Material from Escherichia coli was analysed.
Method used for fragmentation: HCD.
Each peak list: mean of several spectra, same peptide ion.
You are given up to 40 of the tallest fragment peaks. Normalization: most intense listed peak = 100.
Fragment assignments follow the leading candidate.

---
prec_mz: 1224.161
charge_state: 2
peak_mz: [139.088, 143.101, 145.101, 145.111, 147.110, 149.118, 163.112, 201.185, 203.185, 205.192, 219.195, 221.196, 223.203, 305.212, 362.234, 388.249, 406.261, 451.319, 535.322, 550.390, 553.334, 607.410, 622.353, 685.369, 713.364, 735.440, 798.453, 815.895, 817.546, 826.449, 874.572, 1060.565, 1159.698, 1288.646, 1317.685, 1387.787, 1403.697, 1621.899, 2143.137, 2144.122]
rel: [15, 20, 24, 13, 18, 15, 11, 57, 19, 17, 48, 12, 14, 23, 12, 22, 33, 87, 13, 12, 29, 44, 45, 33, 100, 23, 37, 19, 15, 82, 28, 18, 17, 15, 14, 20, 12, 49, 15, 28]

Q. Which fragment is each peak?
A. b3 = 713.364, y1 = 451.319, b4 = 826.449, y15 = 1621.899, y3 = 607.410, a4 = 798.453, b1 = 406.261, a3 = 685.369, b2 = 553.334, y6 = 874.572, cleaved tag = 305.212, y13 = 1387.787, b14²⁺ = 815.895, b6 = 1060.565, y9 = 1159.698, b10 = 1288.646, y5 = 817.546, b2-H2O = 535.322, y2 = 550.390

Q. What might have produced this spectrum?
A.
* [+304.2054]-TFC[+57.0215]IPHGGGGPGMGPIGVK[+304.2054]	99%

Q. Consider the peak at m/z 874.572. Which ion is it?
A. m/z 874.572 is labelled y6, which refers to the last 6 residues (GPIGVK), charge 1+.

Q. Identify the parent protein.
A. Glycine dehydrogenase (decarboxylating) (gcvP, P33195), residues 709 to 727.

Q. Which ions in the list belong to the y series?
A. y1, y2, y3, y5, y6, y9, y13 and y15.

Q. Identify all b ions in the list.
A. b1, b2, b3, b4, b6, b10 and b14.